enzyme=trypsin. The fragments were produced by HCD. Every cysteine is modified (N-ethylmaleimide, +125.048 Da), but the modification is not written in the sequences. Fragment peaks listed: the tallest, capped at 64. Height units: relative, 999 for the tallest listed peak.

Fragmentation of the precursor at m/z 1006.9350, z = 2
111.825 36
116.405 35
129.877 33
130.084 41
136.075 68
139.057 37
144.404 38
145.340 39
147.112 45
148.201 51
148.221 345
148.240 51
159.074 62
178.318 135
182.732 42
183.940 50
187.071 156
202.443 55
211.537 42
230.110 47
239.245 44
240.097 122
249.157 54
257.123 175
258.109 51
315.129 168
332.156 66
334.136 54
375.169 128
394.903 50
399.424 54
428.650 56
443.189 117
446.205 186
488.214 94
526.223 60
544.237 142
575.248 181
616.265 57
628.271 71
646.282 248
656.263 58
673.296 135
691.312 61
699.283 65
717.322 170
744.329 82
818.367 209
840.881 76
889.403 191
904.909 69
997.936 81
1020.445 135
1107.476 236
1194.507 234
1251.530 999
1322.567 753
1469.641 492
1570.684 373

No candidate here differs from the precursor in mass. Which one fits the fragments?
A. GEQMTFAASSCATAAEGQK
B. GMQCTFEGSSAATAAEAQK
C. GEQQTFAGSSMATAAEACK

Option C. b and y ion matches: 3 for A, 1 for B and 19 for C.

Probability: 99%
What each peak is: y(1)-17 130.08 | y(1) 147.11 | a(2) 159.07 | b(2) 187.07 | internal-EQ-18 240.10 | internal-QQ 257.12 | internal-EQ 258.11 | b(3) 315.13 | y(2) 375.17 | b(4) 443.19 | y(3) 446.21 | b(5)-18 526.22 | b(5) 544.24 | y(4) 575.25 | y(5)-18 628.27 | y(5) 646.28 | b(6)-18 673.30 | y(6) 717.32 | b(7)-18 744.33 | y(7) 818.37 | y(8) 889.40 | parent-18^2+ 997.94 | y(9) 1020.45 | y(10) 1107.48 | y(11) 1194.51 | y(12) 1251.53 | y(13) 1322.57 | y(14) 1469.64 | y(15) 1570.68